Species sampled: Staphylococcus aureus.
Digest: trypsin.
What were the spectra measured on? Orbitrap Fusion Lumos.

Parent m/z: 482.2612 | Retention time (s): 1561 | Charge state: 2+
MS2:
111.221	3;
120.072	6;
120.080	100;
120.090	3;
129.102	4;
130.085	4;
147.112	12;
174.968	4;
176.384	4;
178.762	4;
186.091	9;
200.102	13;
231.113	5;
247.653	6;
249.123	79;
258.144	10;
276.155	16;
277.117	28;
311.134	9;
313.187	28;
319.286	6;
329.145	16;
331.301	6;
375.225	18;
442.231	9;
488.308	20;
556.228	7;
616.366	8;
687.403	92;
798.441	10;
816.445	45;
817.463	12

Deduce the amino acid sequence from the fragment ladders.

The 2+ precursor at m/z 482.2612 corresponds to a neutral mass of 962.508 Da.

For the y series, read from the C-terminus and start from water plus a proton (19.018):
y1 147.112: +128.094 = K
y2 276.155: +129.043 = E
y3 375.225: +99.070 = V
y4 488.308: +113.083 = L/I
y5 616.366: +128.058 = Q
y6 687.403: +71.037 = A
y7 816.445: +129.042 = E
Remainder from the last y ion to MH+: 147.07 = F

matched_peptide = FEAQLVEK; calculated_mass = 962.507 Da. The ladders do not distinguish L from I.

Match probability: 0.99
Identified fragments: 120.080 Imm-F | 687.403 y6 | 249.123 a2 | 816.445 y7 | 313.187 int AQL | 277.117 b2 | 488.308 y4 | 375.225 y3 | 329.145 int EAQ | 276.155 y2 | 200.102 int AQ | 147.112 y1 | 798.441 y7-H2O | 258.144 y2-H2O | 442.231 int EAQL | 311.134 int EAQ-H2O | 616.366 y5 | 129.102 y1-H2O | 130.085 y1-NH3